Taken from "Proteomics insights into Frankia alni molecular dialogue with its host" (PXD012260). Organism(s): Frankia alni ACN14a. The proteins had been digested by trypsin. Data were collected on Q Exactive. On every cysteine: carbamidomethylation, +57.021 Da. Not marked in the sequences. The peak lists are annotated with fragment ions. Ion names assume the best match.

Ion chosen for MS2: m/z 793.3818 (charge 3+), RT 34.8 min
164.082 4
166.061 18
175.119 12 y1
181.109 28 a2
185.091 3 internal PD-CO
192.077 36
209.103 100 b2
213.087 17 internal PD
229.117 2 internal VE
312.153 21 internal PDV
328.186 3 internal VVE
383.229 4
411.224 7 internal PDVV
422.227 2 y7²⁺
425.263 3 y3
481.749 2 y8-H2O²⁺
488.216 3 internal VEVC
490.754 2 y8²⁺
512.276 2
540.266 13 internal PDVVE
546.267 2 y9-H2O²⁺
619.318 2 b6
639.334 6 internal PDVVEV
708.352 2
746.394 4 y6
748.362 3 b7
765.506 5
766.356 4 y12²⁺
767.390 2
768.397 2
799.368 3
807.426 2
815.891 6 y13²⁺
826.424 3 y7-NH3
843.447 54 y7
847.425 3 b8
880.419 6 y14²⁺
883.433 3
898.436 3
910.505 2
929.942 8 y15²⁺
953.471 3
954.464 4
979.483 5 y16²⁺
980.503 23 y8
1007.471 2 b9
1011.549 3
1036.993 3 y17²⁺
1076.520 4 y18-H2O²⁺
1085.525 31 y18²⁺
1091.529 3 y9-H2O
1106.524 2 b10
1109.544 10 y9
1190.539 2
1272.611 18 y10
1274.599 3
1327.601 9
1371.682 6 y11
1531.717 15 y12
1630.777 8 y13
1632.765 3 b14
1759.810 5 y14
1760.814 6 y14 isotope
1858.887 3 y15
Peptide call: AHPDVVEVCVYEHPGTYIHR
Confidence: 99%
Alternative assignments: none found
Formula: C106H156N30O31S; Precursor mass error: -1.6 ppm; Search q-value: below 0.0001; Source protein: Carboxylase (FRAAL0299, Q0RTX1); Position in protein: 405-424; Residues the ladder does not order: A1-H2, G15-Y17, I18-H19